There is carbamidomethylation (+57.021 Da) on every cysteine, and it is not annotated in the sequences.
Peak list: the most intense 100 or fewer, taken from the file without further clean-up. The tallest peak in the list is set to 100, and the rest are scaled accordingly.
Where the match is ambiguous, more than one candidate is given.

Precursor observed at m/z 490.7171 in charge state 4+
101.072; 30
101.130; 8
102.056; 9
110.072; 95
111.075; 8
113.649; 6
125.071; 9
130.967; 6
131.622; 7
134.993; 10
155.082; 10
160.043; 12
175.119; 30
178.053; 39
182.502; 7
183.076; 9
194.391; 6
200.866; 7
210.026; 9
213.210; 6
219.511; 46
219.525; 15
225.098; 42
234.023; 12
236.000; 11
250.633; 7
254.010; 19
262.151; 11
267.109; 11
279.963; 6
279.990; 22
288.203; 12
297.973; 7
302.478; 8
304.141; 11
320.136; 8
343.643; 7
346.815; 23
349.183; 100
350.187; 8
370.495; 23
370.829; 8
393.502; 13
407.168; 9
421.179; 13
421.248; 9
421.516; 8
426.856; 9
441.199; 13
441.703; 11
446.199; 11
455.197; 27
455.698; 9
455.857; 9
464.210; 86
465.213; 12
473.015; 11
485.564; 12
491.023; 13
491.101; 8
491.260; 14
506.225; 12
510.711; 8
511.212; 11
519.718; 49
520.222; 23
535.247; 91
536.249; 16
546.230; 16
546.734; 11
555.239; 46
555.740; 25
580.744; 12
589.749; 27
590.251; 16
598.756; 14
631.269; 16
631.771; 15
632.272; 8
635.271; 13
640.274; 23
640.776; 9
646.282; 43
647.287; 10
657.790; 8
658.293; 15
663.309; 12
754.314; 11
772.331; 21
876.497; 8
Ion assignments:
* 175.119 = y1 +R
* 262.151 = y2 +S
* 349.183 = y3 +S
* 464.210 = y4 +D
* 535.247 = y5 +A
* 663.309 = y6 +Q
* 225.098 = b2 +HS
* 635.271 = b5 +WSH
* 772.331 = b6 +H
* 455.197 = b7^2 +H
* 519.718 = b8^2 +E
* 346.815 = b8^3
* 555.239 = b9^2 +A
* 370.495 = b9^3
* 598.756 = b10^2 +S
* 446.199 = y4-H2O
* 646.282 = y6-NH3
* 754.314 = b6-H2O
* 510.711 = b8-H2O^2
* 546.230 = b9-H2O^2
* 589.749 = b10-H2O^2
* 640.274 = b11-H2O^2
* 267.109 = int. HE
* 101.072 = immonium Q
* 102.056 = immonium E
* 110.072 = immonium H
* 111.075 = immonium H isotope
* 350.187 = y3 isotope
* 370.829 = b9^3 isotope
* 455.698 = b7^2 isotope
* 465.213 = y4 isotope
* 520.222 = b8^2 isotope
* 536.249 = y5 isotope
* 546.734 = b9-H2O^2 isotope
* 555.740 = b9^2 isotope
* 590.251 = b10-H2O^2 isotope
* 640.776 = b11-H2O^2 isotope
* 647.287 = y6-NH3 isotope
Shortlist:
* HSWSHHHEASTQADSSR, 0.99
Modified residues: none
Chemical formula: C80H114N30O29
Calculated mass: 1958.8368 Da
Error: +1.3 ppm
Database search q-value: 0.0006
Organism: Homo sapiens
Neutral mass: 1958.839 Da
Order not shown by the fragments: H1-S2, W3-H5

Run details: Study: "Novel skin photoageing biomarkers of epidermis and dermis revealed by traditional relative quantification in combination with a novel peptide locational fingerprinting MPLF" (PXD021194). Taxonomy: Homo sapiens. The sample: material: skin epidermis. The proteins underwent trypsin digestion. Mass spectrometer Q Exactive, fragmentation HCD.